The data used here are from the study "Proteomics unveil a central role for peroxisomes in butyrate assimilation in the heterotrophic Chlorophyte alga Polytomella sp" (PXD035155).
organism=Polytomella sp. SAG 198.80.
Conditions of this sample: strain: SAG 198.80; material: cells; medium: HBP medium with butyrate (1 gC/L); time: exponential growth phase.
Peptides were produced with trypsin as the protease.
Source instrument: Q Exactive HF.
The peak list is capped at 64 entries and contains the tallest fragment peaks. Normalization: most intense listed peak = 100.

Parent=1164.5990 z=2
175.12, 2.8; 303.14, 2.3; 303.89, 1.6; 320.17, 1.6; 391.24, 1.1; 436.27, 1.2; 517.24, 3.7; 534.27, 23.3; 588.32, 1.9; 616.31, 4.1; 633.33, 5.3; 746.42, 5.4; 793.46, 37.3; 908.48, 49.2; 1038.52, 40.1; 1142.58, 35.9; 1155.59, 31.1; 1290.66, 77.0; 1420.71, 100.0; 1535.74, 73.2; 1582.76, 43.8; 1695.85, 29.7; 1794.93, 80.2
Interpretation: YRVDVLYEGPLDDVYATAIR
Chance of being right: 90%
Modifications: none
Molecular formula: C106H162N26O33
Mass error: +1.6 ppm
Matched intensity: 94%
Cleavages seen: 8 of 19
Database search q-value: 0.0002
Fragment assignments: 175.12 y1 | 793.46 y7 | 908.48 y8 | 1290.66 y12 | 1582.76 y14 | 1695.85 y15 | 1794.93 y16 | 320.17 b2 | 534.27 b4 | 633.33 b5 | 746.42 b6 | 1038.52 b8 | 1420.71 b12 | 1535.74 b13 | 303.14 b2-NH3 | 517.24 b4-NH3 | 616.31 b5-NH3 | 391.24 a3 | 1155.59 p-H2O 2+